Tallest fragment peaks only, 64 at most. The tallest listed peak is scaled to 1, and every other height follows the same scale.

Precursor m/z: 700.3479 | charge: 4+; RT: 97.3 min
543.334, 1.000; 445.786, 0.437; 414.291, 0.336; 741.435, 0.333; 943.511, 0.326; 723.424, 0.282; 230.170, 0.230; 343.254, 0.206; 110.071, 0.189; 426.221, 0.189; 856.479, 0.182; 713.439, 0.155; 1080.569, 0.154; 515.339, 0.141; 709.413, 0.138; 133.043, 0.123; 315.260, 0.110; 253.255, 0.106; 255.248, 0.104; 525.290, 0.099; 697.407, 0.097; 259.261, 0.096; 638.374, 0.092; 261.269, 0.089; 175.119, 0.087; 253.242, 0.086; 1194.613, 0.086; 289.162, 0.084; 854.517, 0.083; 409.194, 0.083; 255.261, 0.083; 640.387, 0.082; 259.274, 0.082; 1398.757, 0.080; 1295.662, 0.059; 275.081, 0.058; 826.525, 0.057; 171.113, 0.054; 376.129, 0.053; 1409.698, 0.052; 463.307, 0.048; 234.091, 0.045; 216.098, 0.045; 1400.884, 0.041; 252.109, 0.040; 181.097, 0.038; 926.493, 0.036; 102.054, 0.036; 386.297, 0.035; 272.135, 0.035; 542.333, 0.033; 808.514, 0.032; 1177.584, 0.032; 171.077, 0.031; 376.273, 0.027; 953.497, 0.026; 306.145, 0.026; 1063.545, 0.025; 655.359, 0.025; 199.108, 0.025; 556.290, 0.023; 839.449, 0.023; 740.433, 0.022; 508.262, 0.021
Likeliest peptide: [TMT6plex]-IAEPTLC[Carbamidomethyl]TNC[Carbamidomethyl]NTNHSFALVHNR (confidence 99%)
Calculated mass: 2797.3591 Da
Error: +1.2 ppm
Bonds covered: 18 of 21
Protein's organism: Mytilus galloprovincialis
Order taken from the database: C7-C10
Annotation: 175.12 -> y1 | 289.16 -> y2 | 426.22 -> y3 | 525.29 -> y4 | 638.37 -> y5 | 709.41 -> y6 | 856.48 -> y7 | 943.51 -> y8 | 1080.57 -> y9 | 1194.61 -> y10 | 1295.66 -> y11 | 1409.70 -> y12 | 343.25 -> b1 | 414.29 -> b2 | 543.33 -> b3 | 640.39 -> b4 | 741.44 -> b5 | 854.52 -> b6 | 272.14 -> y2-NH3 | 409.19 -> y3-NH3 | 508.26 -> y4-NH3 | 839.45 -> y7-NH3 | 926.49 -> y8-NH3 | 1063.55 -> y9-NH3 | 1177.58 -> y10-NH3 | 723.42 -> b5-H2O | 315.26 -> a1 | 386.30 -> a2 | 515.34 -> a3 | 713.44 -> a5 | 826.53 -> a6 | 171.11 -> internal PT-CO | 181.10 -> internal PT-H2O | 199.11 -> internal PT | 216.10 -> internal TN | 252.11 -> internal NH | 275.08 -> internal NC[Carbamidomethyl] | 306.15 -> internal SFA | 376.13 -> internal C[Carbamidomethyl]TN | 102.05 -> immonium E | 110.07 -> immonium H | 133.04 -> immonium C(cam) | 230.17 -> whole tag

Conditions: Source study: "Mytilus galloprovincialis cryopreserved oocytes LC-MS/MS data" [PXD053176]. Sample origin: Mytilus galloprovincialis. Sample conditions: material: oocytes; multiplexed conditions: seawater control, DMSO 1.5 M, ethylene glycol 1.5 M, each cryoprotectant with flash freezing or monitored slow freezing; fraction: 6. Peptides were produced with trypsin as the protease. Acquisition instrument: LTQ Orbitrap Elite.